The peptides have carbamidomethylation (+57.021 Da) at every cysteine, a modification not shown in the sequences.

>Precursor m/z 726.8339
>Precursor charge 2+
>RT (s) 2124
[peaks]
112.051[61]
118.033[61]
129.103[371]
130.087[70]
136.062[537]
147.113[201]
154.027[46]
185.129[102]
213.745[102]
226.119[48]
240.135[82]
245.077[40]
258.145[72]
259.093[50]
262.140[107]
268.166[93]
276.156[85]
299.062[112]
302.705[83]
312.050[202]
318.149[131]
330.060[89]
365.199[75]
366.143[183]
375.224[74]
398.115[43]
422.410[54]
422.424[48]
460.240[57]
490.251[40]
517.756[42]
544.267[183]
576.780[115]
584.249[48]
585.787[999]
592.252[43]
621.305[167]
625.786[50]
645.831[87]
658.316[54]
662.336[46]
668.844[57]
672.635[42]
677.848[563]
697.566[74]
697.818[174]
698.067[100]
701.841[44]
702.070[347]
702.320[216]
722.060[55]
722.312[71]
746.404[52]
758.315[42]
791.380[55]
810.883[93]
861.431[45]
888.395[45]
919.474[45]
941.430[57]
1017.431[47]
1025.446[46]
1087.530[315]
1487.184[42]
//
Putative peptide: LAT(+79.97)PEDKQDIDK (confidence 99%)
PTMs: phosphorylation on T3; Matched intensity: 46%; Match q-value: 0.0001; Source protein: Septin-5 (SEPTIN5, Q99719); Location: 11-22; Organism: Homo sapiens; Neutral mass: 1451.653 Da
Identified fragments: 585.787 -> y(10)-98^2+ | 677.848 -> p-98^2+ | 129.103 -> y(1)-18 | 1087.530 -> y(9) | 147.113 -> y(1) | 544.267 -> y(9)^2+ | 366.143 -> b(3) | 621.305 -> y(11)-98^2+ | 262.140 -> y(2) | 185.129 -> b(2) | 268.166 -> b(3)-98 | 375.224 -> y(3) | 130.087 -> y(1)-17 | 746.404 -> y(6) | 861.431 -> y(7) | 245.077 -> ED internal | 490.251 -> y(4)

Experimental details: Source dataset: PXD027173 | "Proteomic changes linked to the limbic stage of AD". Taxon: Homo sapiens. Postmortem brain regions affected in the limbic stage of Alzheimer's disease (Braak III-IV) were compared with control brains by global proteomics, acetylation stoichiometry and phosphoproteomics. The regions are total hippocampus, CA1, entorhinal cortex and perirhinal cortex. Only 7 runs are deposited here, all from Alzheimer's disease tissue, mostly phosphoproteome runs. Sample details: material: brain tissue, hippocampal formation; clinical group: Alzheimer's disease (Braak stage III-IV); extract: Fe(III)-IMAC phosphopeptide enrichment. Peptides were produced with trypsin as the protease. MS instrument: Q Exactive HF | fragmentation: HCD.